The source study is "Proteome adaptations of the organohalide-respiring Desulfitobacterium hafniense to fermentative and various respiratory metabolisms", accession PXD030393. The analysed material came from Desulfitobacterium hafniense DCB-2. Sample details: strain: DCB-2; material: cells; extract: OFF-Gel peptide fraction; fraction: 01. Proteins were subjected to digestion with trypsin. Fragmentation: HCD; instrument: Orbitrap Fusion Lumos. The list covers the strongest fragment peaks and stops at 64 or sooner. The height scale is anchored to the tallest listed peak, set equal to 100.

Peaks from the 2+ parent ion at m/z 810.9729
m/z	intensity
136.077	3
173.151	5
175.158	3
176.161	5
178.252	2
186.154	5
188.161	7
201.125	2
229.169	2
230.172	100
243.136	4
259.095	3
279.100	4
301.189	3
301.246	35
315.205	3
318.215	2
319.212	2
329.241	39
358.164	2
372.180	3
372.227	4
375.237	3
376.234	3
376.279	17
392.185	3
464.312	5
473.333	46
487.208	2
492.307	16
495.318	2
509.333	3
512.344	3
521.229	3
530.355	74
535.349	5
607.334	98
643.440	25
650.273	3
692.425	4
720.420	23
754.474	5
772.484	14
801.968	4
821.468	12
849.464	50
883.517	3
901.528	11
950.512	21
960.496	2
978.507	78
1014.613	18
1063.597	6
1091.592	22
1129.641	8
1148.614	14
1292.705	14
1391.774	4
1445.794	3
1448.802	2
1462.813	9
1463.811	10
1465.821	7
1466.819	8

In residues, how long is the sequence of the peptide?
10 residues.

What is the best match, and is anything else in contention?
- (+229.16)-VYDLEEIGPK(+229.16), probability 99%

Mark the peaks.
y1 at 376.279; y2 at 473.333; y3 at 530.355; y4 at 643.440; y5 at 772.484; y6 at 901.528; y7 at 1014.613; y8 at 1129.641; y9 at 1292.705; b1 at 329.241; b2 at 492.307; b3 at 607.334; b4 at 720.420; b5 at 849.464; b6 at 978.507; b7 at 1091.592; b8 at 1148.614; y3-H2O at 512.344; y5-H2O at 754.474; y6-H2O at 883.517; b6-H2O at 960.496; a1 at 301.246; a2 at 464.312; a4 at 692.425; a5 at 821.468; a6 at 950.512; a7 at 1063.597; parent-H2O 2+ at 801.968; int LE at 243.136; int EE at 259.095; int YD at 279.100; int DLE at 358.164; int LEE at 372.180; int YDL at 392.185; int DLEE at 487.208; int YDLE at 521.229; immonium Y at 136.077; whole tag at 230.172

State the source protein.
Saccharopine dehydrogenase (Dhaf_1555, B8FP80), residues 214 to 223.

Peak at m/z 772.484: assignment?
That peak, m/z 772.484, is y5: the last 5 residues (EIGPK), charge 1+.